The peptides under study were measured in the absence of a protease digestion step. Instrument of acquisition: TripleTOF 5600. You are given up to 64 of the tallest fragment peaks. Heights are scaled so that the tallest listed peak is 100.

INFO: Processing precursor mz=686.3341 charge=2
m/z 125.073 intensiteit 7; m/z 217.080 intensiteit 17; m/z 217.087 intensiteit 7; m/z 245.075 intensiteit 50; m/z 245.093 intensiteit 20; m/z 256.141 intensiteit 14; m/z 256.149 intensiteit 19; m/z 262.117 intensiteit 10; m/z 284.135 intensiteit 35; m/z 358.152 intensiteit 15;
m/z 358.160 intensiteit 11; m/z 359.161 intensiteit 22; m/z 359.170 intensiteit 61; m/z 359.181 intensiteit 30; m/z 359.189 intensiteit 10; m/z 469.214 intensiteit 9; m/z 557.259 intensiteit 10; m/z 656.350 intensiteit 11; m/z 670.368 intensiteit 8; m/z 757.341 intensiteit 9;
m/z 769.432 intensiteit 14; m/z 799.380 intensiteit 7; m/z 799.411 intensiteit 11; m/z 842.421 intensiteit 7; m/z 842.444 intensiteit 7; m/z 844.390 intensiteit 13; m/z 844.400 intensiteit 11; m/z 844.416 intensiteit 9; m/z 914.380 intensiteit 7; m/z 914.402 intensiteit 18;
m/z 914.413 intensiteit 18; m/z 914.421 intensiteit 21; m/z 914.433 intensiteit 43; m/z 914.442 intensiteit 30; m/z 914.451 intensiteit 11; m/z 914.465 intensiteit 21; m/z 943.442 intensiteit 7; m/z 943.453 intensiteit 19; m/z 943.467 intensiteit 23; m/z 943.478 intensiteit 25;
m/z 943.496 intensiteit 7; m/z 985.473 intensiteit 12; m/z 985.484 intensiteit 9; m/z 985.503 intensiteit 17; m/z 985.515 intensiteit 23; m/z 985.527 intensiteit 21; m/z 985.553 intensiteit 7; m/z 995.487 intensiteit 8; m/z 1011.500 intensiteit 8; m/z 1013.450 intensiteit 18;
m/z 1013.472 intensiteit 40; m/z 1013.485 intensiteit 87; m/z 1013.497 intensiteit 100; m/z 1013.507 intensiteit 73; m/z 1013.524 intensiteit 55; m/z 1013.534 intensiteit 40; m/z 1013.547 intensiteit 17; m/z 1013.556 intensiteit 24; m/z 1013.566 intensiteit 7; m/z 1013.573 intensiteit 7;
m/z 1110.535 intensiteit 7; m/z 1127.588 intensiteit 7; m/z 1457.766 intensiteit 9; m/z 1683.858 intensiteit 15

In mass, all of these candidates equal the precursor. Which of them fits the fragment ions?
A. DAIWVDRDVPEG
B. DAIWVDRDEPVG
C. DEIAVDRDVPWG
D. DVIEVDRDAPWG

It is C, DEIAVDRDVPWG.

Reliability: 99%
Fragment assignments: {"217.08": "a2+", "245.08": "b2+", "262.12": "y2+", "358.16": "b3+", "359.17": "y3+", "799.38": "b7+", "844.39": "y7+", "914.42": "b8+", "943.47": "y8+", "985.48": "a9+", "995.49": "b9-H2O+", "1013.49": "b9+", "1110.54": "b10+", "1127.59": "y10+"}